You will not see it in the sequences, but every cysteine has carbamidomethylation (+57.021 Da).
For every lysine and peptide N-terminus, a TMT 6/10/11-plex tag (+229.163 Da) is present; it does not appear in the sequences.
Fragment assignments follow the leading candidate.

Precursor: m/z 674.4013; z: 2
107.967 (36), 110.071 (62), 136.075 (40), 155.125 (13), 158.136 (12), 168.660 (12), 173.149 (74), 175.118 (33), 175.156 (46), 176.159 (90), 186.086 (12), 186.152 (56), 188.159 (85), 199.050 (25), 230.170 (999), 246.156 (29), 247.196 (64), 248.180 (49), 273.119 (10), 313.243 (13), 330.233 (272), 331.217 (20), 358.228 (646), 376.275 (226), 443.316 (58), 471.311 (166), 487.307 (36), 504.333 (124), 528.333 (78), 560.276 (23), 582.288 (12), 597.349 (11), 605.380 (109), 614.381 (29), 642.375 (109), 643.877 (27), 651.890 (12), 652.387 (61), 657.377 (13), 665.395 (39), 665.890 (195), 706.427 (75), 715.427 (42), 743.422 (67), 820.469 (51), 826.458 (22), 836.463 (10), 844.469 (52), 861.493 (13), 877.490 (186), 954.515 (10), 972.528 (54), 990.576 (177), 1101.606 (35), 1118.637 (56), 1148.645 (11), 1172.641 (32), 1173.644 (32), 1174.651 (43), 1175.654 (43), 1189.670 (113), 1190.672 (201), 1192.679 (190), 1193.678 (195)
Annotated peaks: 376.275 is y1+ +K, 504.333 is y2+ +Q, 605.380 is y3+ +T, 706.427 is y4+ +T, 820.469 is y5+ +N, 877.490 is y6+ +G, 990.576 is y7+ +L, 358.228 is b1+ +Q, 471.311 is b2+ +L, 528.333 is b3+ +G, 642.375 is b4+ +N, 743.422 is b5+ +T, 844.469 is b6+ +T, 972.528 is b7+ +Q, 487.307 is y2-NH3+, 826.458 is b6-H2O+, 954.515 is b7-H2O+, 330.233 is a1+, 443.316 is a2+, 614.381 is a4+, 715.427 is a5+, 665.395 is parent-H2O++, 665.890 is parent-NH3++, 273.119 is internal-GNT, 230.170 is whole tag
Peptide matches:
#1 QLGNTTQK	0.99
Modified residues: only the fixed ones; Chemical formula: C52[13C]8H104N14[15N]2O18; Intensity explained: 67%; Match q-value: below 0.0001; Order taken from the database: none

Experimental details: The sample was sourced from Mus musculus. Experimental condition: material: CD4+ T cell blasts; extract: streptavidin affinity purification; mixed: p110δ-AviTag vs control pull-down, unstimulated vs TCR-stimulated. Digestion protease: trypsin. Instrument: Q Exactive Plus, HCD.